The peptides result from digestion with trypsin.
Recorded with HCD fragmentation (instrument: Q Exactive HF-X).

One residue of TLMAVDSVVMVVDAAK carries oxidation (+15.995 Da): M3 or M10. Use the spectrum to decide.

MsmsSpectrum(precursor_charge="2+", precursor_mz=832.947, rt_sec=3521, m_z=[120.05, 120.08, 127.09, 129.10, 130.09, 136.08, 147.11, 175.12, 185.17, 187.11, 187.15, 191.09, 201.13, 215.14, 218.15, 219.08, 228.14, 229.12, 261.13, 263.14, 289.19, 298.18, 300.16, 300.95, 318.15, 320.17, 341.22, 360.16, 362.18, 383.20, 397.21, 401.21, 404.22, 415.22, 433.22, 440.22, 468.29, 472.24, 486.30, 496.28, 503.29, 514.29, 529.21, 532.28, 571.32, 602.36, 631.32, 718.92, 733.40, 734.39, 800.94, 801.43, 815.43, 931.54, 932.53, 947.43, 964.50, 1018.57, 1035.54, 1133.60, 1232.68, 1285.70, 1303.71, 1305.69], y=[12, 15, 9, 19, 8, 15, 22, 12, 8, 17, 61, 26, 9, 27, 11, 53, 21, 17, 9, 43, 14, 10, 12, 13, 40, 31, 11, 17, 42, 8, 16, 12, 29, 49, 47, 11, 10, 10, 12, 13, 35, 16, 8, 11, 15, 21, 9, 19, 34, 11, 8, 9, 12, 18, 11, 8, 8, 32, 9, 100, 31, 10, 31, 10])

Modified at M3: TLM[+15.9949]AVDSVVMVVDAAK. The site that agrees with b3 at 362.18, y7 at 733.40 and y11 at 1133.60 is M3 and not M10.

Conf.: 99%
Assigned peaks: y1-H2O = 129.10; y1-NH3 = 130.09; y1 = 147.11; internal SV = 187.11; a2 = 187.15; internal M[+15.9949]A-CO = 191.09; y2-NH3 = 201.13; b2 = 215.14; y2 = 218.15; internal M[+15.9949]A = 219.08; internal LM[+15.9949] = 261.13; y3 = 289.19; b3-CH4SO = 298.18; internal M[+15.9949]AV = 318.15; b3 = 362.18; internal VDSV = 401.21; y4 = 404.22; b5-CH4SO = 468.29; y5 = 503.29; b5 = 532.28; y6 = 602.36; y7 = 733.40; precursor-CH4SO++ = 800.94; y9 = 931.54; y10 = 1018.57; y11 = 1133.60; y12 = 1232.68; y13-H2O = 1285.70; y13 = 1303.71